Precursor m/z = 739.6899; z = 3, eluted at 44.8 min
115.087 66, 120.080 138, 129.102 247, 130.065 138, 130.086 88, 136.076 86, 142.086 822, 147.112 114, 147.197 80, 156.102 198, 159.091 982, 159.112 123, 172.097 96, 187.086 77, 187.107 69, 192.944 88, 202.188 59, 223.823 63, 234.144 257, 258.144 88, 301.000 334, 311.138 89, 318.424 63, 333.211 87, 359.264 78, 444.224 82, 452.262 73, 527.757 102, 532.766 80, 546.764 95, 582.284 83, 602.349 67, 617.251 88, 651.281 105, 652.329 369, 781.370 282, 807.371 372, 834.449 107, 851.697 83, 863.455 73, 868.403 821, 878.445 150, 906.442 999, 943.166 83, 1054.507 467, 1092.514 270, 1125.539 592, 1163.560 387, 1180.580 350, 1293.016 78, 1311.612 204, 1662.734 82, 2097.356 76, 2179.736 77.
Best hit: AAIAGHDGNVWAK(+58.01)SEGFDVSK
Posterior probability: 75%
Measured neutral mass: 2216.048 Da
Identified fragments: 115.087 [a2]; 120.080 [Imm-F]; 129.102 [y1-H2O]; 130.086 [y1-NH3]; 147.112 [y1]; 159.091 [Imm-W]; 159.112 [internal VS-CO]; 187.107 [internal VS]; 234.144 [y2]; 258.144 [internal AK(+58.01)]; 333.211 [y3]; 444.224 [internal WAK(+58.01)]; 527.757 [y9++]; 546.764 [b11++]; 582.284 [b12++]; 652.329 [y6]; 781.370 [y7]; 807.371 [b9]; 868.403 [y8]; 878.445 [a10]; 906.442 [b10]; 1054.507 [y9]; 1092.514 [b11]; 1125.539 [y10]; 1163.560 [b12]; 1311.612 [y11]

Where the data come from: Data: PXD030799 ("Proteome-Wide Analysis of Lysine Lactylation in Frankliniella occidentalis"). The sample is from Frankliniella sp. BIOUG14947-G11. The digestion used trypsin. Acquired on Q Exactive HF with HCD.